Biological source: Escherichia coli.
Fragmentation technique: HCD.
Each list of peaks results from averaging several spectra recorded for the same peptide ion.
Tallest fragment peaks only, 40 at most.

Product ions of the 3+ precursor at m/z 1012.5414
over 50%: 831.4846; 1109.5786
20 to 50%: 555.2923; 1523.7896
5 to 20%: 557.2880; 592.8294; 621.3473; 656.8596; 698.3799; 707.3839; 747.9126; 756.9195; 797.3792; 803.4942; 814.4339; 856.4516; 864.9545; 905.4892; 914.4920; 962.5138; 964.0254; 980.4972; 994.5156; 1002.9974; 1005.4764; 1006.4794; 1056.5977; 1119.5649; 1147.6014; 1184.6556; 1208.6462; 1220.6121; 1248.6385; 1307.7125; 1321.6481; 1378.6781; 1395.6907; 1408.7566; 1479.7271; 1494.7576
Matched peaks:
* 555.29 = y10++
* 557.29 = y4
* 592.83 = b11++
* 621.35 = b5
* 656.86 = b12++
* 698.38 = b13-H2O++
* 707.38 = b13++
* 747.91 = b14-H2O++
* 756.92 = b14++
* 803.49 = a7
* 814.43 = b15++
* 831.48 = b7
* 864.95 = b16++
* 905.49 = b17-H2O++
* 914.49 = b17++
* 964.03 = b18++
* 994.52 = y9-H2O
* 1056.60 = b10
* 1109.58 = y10
* 1184.66 = b11
* 1208.65 = y11
* 1307.71 = y12
* 1408.76 = y13
* 1523.79 = y14
Sequence: LVHRDPLPGAQQTVN(deam)TVVPPSLSAHC(cam)LK [strong, 90%]
Molecular formula: C133H219N39O40S
Monoisotopic mass: 3034.6022 Da
Protein: Magnesium-transporting ATPase, P-type 1 (mgtA, P0ABB8)
Residues: 17-44
Organism: Escherichia coli